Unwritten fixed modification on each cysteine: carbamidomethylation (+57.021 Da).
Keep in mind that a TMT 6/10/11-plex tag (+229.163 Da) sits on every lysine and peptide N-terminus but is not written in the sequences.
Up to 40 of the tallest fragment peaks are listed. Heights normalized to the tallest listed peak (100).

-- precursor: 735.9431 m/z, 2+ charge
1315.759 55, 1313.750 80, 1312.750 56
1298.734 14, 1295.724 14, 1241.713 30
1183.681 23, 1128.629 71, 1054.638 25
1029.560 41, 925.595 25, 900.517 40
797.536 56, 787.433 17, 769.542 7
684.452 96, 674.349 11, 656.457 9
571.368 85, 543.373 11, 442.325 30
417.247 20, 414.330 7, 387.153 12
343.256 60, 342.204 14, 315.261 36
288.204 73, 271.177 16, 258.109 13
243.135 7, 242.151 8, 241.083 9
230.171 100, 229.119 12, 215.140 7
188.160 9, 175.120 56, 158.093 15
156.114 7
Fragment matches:
158.09	y1-NH3
175.12	y1
215.14	int(EL-CO)
229.12	int(VE)
230.17	cleaved tag
242.15	int(IQ)
243.14	int(EL)
258.11	int(QE)
271.18	y2-NH3
288.20	y2
315.26	a1
342.20	int(VEL)
343.26	b1
387.15	int(QEE)
414.33	a2
417.25	y3
442.33	b2
543.37	a3
571.37	b3
656.46	a4
674.35	y5
684.45	b4
769.54	a5
787.43	y6
797.54	b5
900.52	y7
925.60	b6
1029.56	y8
1054.64	b7
1128.63	y9
1183.68	b8
Sequence: LVELIQEEIR 0.99
Modifications: only the fixed ones | Calculated mass: 1469.8656 Da | Error: +4.1 ppm | Bonds covered: 9 of 9 | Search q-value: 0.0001 | Species: Desulfitobacterium hafniense | Precursor neutral mass: 1469.872 Da | Residues the ladder does not order: none

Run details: The sample analysed here came from Desulfitobacterium hafniense DCB-2. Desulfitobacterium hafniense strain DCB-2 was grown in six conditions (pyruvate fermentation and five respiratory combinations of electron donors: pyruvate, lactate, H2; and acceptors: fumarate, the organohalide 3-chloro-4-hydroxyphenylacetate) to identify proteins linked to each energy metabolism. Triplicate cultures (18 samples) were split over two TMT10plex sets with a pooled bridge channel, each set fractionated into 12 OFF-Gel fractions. The protein sample was treated with trypsin for digestion. Instrument: Orbitrap Fusion Lumos (fragmentation by HCD).